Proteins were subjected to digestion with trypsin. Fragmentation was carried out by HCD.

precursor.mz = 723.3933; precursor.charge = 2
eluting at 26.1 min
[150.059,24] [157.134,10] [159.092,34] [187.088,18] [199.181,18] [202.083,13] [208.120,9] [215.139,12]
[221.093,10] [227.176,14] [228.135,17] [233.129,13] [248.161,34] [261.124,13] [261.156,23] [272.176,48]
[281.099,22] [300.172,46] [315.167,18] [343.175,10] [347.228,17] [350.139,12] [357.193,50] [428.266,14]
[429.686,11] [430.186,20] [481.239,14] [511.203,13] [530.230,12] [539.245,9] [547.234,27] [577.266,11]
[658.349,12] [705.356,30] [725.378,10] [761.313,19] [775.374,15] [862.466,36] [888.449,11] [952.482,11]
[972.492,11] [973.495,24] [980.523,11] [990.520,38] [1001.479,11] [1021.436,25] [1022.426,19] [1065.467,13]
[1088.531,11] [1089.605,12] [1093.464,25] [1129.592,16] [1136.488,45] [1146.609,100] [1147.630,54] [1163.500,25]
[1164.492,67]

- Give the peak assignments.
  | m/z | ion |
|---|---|
| 159.092 | imm. W |
| 248.161 | y2 |
| 272.176 | a2 |
| 300.172 | b2 |
| 343.175 | int. WGV |
| 347.228 | y3 |
| 357.193 | b3 |
| 862.466 | y8 |
| 973.495 | y9-17 |
| 990.520 | y9 |
| 1089.605 | y10 |
| 1129.592 | y11-17 |
| 1146.609 | y11 |

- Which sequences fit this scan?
  1) IWGVQNNTSVVTK | 99%

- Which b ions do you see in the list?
  b2 and b3.